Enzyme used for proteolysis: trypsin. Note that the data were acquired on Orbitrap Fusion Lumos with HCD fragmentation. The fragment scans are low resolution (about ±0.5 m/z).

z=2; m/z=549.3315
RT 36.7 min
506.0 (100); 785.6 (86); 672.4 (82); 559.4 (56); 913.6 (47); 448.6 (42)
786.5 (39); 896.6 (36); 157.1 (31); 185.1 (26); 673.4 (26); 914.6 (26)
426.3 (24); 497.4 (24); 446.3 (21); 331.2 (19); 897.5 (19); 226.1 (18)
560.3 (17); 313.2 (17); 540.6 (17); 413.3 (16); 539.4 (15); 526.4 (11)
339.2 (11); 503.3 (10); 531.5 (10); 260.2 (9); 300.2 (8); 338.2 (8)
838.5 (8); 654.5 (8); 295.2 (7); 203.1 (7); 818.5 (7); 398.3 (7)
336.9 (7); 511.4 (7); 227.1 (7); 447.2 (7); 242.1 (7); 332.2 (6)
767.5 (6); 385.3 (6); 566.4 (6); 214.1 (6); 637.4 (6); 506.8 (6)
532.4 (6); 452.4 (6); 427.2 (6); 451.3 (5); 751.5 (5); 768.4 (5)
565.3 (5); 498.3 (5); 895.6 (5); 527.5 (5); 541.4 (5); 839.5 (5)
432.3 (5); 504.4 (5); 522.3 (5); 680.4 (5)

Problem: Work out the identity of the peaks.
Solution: 260.2: y2 +IK; 331.2: y3 +A; 446.3: y4 +D; 559.4: y5 +L; 672.4: y6 +I; 336.9: y6++; 785.6: y7 +L; 913.6: y8 +Q; 506.0: y9++ +P; 185.1: b2 +SP; 313.2: b3 +Q; 426.3: b4 +L; 539.4: b5 +I; 838.5: b8 +LDA; 242.1: y2-H2O; 654.5: y6-H2O; 895.6: y8-H2O; 295.2: b3-H2O; 522.3: b5-NH3; 157.1: a2; 398.3: a4; 511.4: a5; 540.6: parent-H2O++; 427.2: b4 iso1; 447.2: y4 iso1; 560.3: y5 iso1; 673.4: y6 iso1; 786.5: y7 iso1; 839.5: b8 iso1; 914.6: y8 iso1

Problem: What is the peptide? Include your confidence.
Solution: SPQLILDAIK 99%